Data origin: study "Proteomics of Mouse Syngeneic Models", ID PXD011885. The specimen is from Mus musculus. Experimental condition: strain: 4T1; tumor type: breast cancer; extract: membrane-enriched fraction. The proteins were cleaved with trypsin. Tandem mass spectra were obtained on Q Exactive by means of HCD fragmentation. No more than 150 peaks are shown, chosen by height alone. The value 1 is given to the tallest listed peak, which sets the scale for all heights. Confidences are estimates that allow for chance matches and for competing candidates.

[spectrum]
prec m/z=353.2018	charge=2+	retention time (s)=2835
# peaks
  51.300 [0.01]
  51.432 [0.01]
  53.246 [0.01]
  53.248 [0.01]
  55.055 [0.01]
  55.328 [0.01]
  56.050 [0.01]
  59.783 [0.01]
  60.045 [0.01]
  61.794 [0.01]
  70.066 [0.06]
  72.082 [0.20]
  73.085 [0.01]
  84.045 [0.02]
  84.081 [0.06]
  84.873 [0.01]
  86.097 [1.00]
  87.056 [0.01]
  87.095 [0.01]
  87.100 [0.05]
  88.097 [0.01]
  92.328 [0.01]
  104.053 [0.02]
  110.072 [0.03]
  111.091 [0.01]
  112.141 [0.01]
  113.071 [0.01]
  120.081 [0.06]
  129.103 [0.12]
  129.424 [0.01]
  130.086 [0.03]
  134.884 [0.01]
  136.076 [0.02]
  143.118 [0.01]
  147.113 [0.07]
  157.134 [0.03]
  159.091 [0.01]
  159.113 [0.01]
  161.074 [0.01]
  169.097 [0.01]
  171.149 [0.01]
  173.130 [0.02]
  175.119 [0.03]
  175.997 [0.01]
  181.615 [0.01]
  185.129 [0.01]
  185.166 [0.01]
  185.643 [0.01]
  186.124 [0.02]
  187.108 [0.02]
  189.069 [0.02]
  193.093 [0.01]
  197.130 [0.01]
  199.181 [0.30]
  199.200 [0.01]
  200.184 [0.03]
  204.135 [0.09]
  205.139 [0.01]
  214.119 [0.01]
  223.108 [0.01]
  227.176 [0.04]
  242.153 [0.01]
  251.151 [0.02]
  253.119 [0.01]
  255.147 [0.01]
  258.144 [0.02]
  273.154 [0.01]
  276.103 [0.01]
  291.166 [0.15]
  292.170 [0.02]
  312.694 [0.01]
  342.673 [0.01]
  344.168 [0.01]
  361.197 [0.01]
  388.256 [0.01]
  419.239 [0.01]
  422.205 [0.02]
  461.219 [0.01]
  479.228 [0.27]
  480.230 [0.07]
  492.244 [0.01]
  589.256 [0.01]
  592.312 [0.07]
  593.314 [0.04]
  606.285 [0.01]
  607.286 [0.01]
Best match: LLGMSGK
Reliability: 0.99
Chemical formula: C30H56N8O9S; Monoisotopic mass: 704.3891 Da; Mass error: -0.1 ppm; Explained intensity: 76%; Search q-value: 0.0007
Peak identities: imm(S) 60.05; imm(K-NH3) 84.08; imm(L/I) 86.10; imm(L/I) isotope 87.10; imm(M) 104.05; y1-H2O 129.10; y1-NH3 130.09; y1 147.11; int(GM-CO) 161.07; y2-H2O 186.12; y2-NH3 187.11; int(GM) 189.07; a2 199.18; a2 isotope 200.18; y2 204.14; y2 isotope 205.14; b2 227.18; y3-H2O 273.15; int(GMS) 276.10; y3 291.17; y3 isotope 292.17; y4 422.21; y5-H2O 461.22; y5 479.23; y5 isotope 480.23; y6 592.31; y6 isotope 593.31